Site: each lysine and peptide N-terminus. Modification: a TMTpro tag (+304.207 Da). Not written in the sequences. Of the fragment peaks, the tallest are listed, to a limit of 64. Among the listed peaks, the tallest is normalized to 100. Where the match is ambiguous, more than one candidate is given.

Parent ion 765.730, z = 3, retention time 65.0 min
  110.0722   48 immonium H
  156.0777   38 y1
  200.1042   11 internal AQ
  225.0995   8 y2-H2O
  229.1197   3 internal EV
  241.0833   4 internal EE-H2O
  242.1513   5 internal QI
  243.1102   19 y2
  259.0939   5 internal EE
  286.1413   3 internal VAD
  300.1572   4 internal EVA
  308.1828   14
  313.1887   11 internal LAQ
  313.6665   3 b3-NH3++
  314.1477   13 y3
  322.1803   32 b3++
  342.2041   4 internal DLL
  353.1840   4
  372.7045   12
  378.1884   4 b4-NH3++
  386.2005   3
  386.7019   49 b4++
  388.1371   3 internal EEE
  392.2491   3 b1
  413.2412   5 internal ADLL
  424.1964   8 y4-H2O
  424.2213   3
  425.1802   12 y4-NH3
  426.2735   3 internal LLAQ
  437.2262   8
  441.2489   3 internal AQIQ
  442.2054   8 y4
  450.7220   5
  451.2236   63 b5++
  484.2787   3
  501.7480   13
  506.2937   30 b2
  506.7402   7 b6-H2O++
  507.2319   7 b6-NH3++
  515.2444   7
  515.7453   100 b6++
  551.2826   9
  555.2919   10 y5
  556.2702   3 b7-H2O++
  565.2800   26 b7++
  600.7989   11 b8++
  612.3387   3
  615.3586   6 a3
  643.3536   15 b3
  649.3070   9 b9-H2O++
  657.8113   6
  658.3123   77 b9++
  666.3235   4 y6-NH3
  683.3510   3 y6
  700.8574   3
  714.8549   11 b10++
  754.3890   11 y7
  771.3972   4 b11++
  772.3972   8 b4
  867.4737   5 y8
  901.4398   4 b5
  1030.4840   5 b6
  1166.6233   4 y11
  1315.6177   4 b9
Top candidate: SNHEEEVADLLAQIQASH
Match confidence: 0.99
Modifications: only the fixed ones
Elemental formula: C91[13C]7H156N26[15N]2O35
Share of listed intensity explained: 89%
Bonds covered: 17 of 17
Neutral mass: 2294.168 Da
Termini: one end was not made by the enzyme
Order not shown by the fragments: none

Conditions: The sample was sourced from Mus musculus. Experimental condition: material: whole brain. Digestion: trypsin. MS instrument: Q Exactive HF-X | fragmentation: HCD.